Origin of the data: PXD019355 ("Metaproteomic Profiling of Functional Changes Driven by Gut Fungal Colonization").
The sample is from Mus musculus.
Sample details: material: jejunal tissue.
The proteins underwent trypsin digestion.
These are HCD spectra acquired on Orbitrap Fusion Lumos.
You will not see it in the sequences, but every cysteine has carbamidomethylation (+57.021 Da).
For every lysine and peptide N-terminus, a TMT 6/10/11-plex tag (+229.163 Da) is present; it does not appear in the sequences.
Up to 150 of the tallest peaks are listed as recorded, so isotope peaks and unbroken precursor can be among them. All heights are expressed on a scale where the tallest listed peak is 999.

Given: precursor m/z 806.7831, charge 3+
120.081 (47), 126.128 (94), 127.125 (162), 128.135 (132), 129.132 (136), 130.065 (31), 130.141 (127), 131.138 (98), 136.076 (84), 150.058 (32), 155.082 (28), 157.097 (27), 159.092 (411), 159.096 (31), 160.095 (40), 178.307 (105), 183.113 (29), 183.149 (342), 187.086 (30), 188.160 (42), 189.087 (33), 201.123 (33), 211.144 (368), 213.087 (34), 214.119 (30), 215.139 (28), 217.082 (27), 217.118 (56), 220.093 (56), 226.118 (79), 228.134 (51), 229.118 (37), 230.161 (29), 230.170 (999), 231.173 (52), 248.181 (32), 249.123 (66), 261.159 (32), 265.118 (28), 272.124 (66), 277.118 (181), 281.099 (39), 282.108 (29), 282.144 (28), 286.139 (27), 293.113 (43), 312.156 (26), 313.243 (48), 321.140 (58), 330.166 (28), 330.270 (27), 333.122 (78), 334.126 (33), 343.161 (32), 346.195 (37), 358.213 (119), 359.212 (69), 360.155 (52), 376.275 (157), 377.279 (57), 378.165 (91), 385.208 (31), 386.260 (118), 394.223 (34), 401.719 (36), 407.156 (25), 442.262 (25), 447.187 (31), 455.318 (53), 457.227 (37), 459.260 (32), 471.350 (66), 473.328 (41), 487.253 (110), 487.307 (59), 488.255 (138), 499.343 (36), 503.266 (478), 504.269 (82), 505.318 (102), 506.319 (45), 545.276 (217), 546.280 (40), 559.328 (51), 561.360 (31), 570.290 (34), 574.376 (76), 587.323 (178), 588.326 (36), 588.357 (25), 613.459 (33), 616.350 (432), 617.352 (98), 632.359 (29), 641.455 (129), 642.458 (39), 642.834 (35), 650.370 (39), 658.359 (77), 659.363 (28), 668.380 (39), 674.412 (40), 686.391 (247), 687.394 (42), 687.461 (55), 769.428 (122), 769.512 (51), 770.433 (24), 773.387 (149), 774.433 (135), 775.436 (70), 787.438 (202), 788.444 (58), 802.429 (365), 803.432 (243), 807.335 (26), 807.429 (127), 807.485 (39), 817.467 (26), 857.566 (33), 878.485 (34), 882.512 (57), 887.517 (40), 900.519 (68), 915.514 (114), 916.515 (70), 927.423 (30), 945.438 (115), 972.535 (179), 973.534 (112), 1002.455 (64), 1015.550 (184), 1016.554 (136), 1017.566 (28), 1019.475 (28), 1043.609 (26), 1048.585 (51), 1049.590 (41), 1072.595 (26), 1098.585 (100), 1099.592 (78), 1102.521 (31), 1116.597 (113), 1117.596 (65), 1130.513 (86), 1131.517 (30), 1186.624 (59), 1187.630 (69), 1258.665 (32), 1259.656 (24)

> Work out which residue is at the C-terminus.
Residue: threonine (T).

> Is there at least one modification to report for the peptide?
No, there is none to report.

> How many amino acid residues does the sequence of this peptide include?
17 amino acid residues.

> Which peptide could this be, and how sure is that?
EEVVTIDTWMQGLLKPT (confidence 99%)

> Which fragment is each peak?
217.118 y2, 574.376 y3, 687.461 y4, 857.566 y6, 488.255 b2, 587.323 b3, 686.391 b4, 787.438 b5, 900.519 b6, 1015.550 b7, 1116.597 b8, 668.380 b4-H2O, 769.428 b5-H2O, 882.512 b6-H2O, 1098.585 b8-H2O, 559.328 a3, 312.156 internal TID-H2O, 330.166 internal TID, 641.455 internal GLLK, 159.092 immonium W, 230.170 tag ion, 126.128 tag reporter, 127.125 tag reporter, 128.135 tag reporter, 129.132 tag reporter, 130.141 tag reporter, 131.138 tag reporter, 160.095 immonium W iso1, 231.173 tag ion iso1, 588.326 b3 iso1, 642.458 internal GLLK iso1, 687.394 b4 iso1, 770.433 b5-H2O iso1, 788.444 b5 iso1, 1016.554 b7 iso1, 1017.566 b7 iso2, 1099.592 b8-H2O iso1, 1117.596 b8 iso1

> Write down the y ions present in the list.
y2, y3, y4 and y6.

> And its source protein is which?
Glutathione S-transferase P 2 (Gstp2, P46425), residues 31 to 47; number of other genes with the same peptide: 1.

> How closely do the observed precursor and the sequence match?
Theoretical m/z 806.7833; mass error -0.3 ppm.